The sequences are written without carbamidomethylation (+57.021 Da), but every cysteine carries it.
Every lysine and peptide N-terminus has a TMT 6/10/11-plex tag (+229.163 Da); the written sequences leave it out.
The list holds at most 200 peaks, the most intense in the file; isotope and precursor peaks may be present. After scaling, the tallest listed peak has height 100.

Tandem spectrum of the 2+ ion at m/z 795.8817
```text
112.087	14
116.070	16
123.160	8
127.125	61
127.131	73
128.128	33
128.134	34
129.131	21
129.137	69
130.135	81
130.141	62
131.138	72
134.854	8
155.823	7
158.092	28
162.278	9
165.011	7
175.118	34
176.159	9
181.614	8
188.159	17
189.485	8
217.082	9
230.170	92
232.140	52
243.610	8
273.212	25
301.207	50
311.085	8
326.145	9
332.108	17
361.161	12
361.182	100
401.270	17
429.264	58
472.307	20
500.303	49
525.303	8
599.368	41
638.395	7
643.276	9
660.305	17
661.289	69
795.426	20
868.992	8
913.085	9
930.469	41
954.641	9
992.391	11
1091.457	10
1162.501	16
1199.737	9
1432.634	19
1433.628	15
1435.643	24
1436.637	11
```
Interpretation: AQAVSEDAGGN[Deamidated]EGR
P(correct): 0.98
Modifications: deamidation on N11 | Elemental formula: C60[13C]4H104N19[15N]O27 | Monoisotopic mass: 1589.7484 Da | Precursor error: +0.3 ppm | Explained intensity: 81% | Bond coverage: 8 of 13 | Source protein: Eukaryotic translation initiation factor 3 subunit B (EIF3B, P55884) | Organism: Homo sapiens | Precursor neutral mass: 1589.749 Da
Matched peaks: y1+ (175.118), y2+ (232.140), y3+ (361.182), y7+ (661.289), y10+ (992.391), y11+ (1091.457), y12+ (1162.501), b1+ (301.207), b2+ (429.264), b3+ (500.303), b4+ (599.368), b7+ (930.469), y1-NH3+ (158.092), y7-H2O+ (643.276), a1+ (273.212), a2+ (401.270), a3+ (472.307), internal-SE (217.082), internal-SED (332.108), imm. R-NH3 (112.087), intact tag (230.170), tag reporter (127.125), tag reporter (127.131), tag reporter (128.128), tag reporter (128.134), tag reporter (129.131), tag reporter (129.137), tag reporter (130.135), tag reporter (130.141), tag reporter (131.138)

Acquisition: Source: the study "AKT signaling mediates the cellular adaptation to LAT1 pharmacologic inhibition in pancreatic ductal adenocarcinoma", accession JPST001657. The sample comes from Homo sapiens. Sample conditions: strain: MIA PaCa-2; material: cells. Digested with trypsin. Acquisition was done on Q Exactive.